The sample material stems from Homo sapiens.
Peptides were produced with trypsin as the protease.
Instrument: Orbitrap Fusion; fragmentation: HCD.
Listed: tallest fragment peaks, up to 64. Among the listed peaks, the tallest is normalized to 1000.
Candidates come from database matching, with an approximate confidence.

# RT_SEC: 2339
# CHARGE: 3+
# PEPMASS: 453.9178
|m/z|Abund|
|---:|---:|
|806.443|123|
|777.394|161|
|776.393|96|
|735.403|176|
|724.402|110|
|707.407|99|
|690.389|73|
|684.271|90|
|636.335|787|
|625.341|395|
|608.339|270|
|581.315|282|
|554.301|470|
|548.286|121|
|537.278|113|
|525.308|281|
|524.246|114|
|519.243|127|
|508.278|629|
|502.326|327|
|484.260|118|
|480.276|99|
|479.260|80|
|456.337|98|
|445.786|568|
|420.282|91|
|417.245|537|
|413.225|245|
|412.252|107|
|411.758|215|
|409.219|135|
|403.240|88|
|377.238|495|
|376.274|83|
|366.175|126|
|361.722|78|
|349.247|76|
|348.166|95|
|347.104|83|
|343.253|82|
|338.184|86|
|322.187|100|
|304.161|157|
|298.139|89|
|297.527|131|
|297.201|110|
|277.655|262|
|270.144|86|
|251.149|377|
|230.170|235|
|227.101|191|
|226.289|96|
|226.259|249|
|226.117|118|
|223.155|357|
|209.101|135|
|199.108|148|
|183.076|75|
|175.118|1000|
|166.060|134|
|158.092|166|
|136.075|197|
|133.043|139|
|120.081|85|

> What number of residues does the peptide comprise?
A total of 9 residues.

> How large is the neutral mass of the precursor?
Computed: 1358.732 Da. Method: (m/z − 1.00728) × 3.

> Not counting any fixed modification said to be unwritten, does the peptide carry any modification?
Yes. Reportable: a TMT 6/10/11-plex tag on the N-terminus.

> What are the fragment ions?
175.118 -> y1 +R | 304.161 -> y2 +E | 417.245 -> y3 +L | 554.301 -> y4 +H | 277.655 -> y4²⁺ | 625.341 -> y5 +A | 724.402 -> y6 +V | 377.238 -> b1 +[TMT6plex]-F | 508.278 -> b2 +M | 636.335 -> b3 +Q | 735.403 -> b4 +V | 806.443 -> b5 +A | 158.092 -> y1-NH3 | 537.278 -> y4-NH3 | 349.247 -> a1 | 608.339 -> a3 | 707.407 -> a4 | 209.101 -> internal AH | 223.155 -> internal HL-CO | 251.149 -> internal HL | 322.187 -> internal AHL | 120.081 -> imm F | 230.170 -> whole tag

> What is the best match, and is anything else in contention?
[TMT6plex]-FMQVAHLER
Reliability: 99%

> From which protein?
ATP-dependent RNA helicase DHX15 (DHX15, O43143), residues 698 to 706.